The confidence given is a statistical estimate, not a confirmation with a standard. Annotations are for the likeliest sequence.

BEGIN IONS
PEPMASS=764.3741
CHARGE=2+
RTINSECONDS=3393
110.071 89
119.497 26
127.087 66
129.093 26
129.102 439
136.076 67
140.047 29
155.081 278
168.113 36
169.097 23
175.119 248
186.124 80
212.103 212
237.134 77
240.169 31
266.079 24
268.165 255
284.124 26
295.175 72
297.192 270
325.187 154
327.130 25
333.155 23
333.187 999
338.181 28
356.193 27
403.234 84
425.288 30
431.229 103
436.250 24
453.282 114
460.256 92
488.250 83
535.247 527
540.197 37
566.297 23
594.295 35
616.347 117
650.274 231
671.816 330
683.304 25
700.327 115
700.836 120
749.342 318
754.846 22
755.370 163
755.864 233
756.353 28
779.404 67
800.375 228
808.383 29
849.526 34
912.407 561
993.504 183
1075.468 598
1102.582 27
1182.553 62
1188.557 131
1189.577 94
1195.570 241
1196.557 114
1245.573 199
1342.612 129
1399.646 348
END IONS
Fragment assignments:
y1 175.119
y3 333.187
y5 535.247
y6 650.274
y7 749.342
y8 912.407
y9 1075.468
y10 1188.557
y11 1245.573
y12²⁺ 671.816
y13 1399.646
y13²⁺ 700.327
b2 186.124
b5 453.282
b6 616.347
b7 779.404
b9 993.504
b11 1195.570
b2-H2O 168.113
b2-NH3 169.097
b5-NH3 436.250
b8-NH3²⁺ 431.229
b9-H2O²⁺ 488.250
a5 425.288
precursor-H2O²⁺ 755.370
precursor-NH3²⁺ 755.864
int. GP-CO 127.087
int. GP 155.081
int. GPG 212.103
int. PGL 268.165
int. GPGL 325.187
int. PGLYY 594.295
imm Y 136.076
Possible sequences: {"KGPGLYYVDSDGTR": 0.99}
Mods: none
Theoretical neutral mass: 1526.7365 Da
Protein match: Proteasome subunit beta (NEMVEDRAFT_v1g173323, A7SQV3)
Position in protein: 181-194
Residues whose order the peaks leave open: S10-D11, G12-T13

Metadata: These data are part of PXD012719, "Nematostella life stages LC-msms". organism=Nematostella vectensis. The sample was digested using trypsin. The spectra come from Q Exactive, and fragmentation was by HCD.